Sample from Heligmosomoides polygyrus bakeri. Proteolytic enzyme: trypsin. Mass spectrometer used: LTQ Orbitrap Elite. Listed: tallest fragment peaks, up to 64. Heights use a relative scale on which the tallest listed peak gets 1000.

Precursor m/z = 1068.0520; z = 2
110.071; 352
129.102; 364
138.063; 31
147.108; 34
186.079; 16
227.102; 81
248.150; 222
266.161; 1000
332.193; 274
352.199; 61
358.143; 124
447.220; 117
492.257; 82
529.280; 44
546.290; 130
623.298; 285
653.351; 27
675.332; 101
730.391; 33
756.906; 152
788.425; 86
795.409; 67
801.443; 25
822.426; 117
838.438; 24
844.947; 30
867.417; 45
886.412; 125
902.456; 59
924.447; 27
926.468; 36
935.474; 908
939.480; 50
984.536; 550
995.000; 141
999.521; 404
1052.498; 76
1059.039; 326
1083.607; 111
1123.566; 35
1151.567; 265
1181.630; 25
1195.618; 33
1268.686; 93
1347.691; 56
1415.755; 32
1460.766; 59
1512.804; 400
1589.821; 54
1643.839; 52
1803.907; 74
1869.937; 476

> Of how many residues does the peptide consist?
Its length is 19 residues.

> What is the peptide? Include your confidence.
1) HKPEMPFGQVPVLEVDGQK, very strong, 99%

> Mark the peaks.
266.161 = b2, 935.474 = y17++, 984.536 = y9, 1869.937 = y17, 999.521 = y18++, 1512.804 = y14, 129.102 = y1-H2O, 110.071 = H immonium, 1059.039 = p-H2O++, 623.298 = b5, 332.193 = y3, 1151.567 = b10, 248.150 = b2-H2O, 756.906 = y14++, 995.000 = b18++, 546.290 = y5, 358.143 = internal PEM, 822.426 = y15++, 447.220 = y4, 1083.607 = y10, 675.332 = y6, 1268.686 = y12, 492.257 = b4, 227.102 = internal PE, 1052.498 = b9, 1803.907 = b16, 795.409 = b14++, 902.456 = b16++, 1460.766 = b13, 1347.691 = b12, 1589.821 = b14, 1643.839 = y15, 867.417 = b7, 529.280 = internal PFGQV, 926.468 = y17-H2O++, 1123.566 = a10, 1415.755 = y13, 844.947 = b15++, 924.447 = b8, 653.351 = internal PVLEVD

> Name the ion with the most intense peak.
At m/z 266.161 the ion is b2, which denotes the first 2 residues (HK), charge 1+.

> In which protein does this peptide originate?
glutathione transferase (HPBE_LOCUS10559, A0A183FRS1), residues 42 to 60.

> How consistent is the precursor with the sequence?
Since the calculated m/z is 1068.0513, the error works out to +0.6 ppm.